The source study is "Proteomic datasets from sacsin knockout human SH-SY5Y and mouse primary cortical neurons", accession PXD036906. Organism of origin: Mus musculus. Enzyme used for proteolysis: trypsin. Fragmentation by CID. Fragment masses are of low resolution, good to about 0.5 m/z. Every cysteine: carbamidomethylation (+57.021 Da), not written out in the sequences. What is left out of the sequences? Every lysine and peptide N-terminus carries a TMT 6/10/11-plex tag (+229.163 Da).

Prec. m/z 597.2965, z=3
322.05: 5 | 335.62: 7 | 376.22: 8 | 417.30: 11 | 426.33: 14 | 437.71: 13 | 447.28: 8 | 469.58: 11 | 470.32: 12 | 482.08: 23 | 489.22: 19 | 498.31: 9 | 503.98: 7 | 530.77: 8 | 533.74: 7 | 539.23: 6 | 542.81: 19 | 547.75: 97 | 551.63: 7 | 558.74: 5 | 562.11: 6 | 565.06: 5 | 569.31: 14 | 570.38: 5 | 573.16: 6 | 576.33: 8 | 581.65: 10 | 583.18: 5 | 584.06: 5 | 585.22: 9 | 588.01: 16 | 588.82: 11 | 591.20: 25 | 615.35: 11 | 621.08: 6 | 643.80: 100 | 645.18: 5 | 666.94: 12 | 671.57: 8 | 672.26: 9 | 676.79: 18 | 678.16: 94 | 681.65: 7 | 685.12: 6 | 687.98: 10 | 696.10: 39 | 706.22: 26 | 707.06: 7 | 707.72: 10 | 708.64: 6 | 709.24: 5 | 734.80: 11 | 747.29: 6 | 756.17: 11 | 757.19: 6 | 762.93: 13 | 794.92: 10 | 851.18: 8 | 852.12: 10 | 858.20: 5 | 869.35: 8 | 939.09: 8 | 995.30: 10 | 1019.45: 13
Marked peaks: y2 +FR at 322.05, y3 +C at 482.08, y5 +VD at 696.10, y7 +GV at 852.12, y8(2+) +S at 470.32, y9(2+) +Y at 551.63, b6 at 851.18, b7(2+) +S at 469.58, b8 +G at 995.30, b8(2+) at 498.31, b9(2+) +V at 547.75, b12(2+) +VDC at 734.80, y5-18 at 678.16, y11-18(2+) at 643.80, b8-18(2+) at 489.22, precursor-18(3+) at 591.20
Top candidate: AGQTTYSGVVDCFR
Probability correct: 99%
PTMs: only the fixed ones; Chemical formula: C74[13C]4H121N20[15N]O25S; Monoisotopic mass: 1788.8668 Da; Precursor mass error: +0.5 ppm; Intensity explained: 52%; Bonds covered: 7 of 13; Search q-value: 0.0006; Protein: Electrogenic aspartate/glutamate antiporter SLC25A12, mitochondrial (Slc25a12, Q8BH59); Position in protein: 552-565